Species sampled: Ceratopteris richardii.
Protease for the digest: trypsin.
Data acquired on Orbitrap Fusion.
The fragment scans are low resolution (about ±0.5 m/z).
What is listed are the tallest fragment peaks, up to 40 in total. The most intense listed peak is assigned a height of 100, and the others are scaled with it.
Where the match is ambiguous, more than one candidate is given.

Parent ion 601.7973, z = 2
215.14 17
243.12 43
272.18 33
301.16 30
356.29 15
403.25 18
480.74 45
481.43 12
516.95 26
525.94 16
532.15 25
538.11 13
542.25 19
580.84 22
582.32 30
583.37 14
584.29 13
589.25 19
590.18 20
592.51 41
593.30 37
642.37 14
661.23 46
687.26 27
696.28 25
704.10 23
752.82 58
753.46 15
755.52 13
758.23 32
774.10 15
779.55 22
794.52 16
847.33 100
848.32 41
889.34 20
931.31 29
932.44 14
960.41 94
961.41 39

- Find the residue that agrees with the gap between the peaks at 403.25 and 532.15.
  Here the gap is 128.90, a match for glutamate (E) with its residue mass of 129.04.

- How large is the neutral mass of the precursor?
  1201.580 Da, the result of (m/z minus 1.00728) times 2.

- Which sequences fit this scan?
  LEIWEEMPR, 99%

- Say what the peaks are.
  847.33 y6 | 960.41 y7 | 661.23 y5 | 480.74 y7(2+) | 243.12 b2 | 592.51 p-H2O(2+) | 848.32 y6 iso1 | 961.41 y7 iso1 | 272.18 y2 | 931.31 b7 | 532.15 y4 | 542.25 b4 | 403.25 y3 | 215.14 a2 | 356.29 b3 | 932.44 b7 iso1

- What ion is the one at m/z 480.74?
  The ion observed at m/z 480.74 is y7(2+). It represents the last 7 residues (IWEEMPR), charge 2+.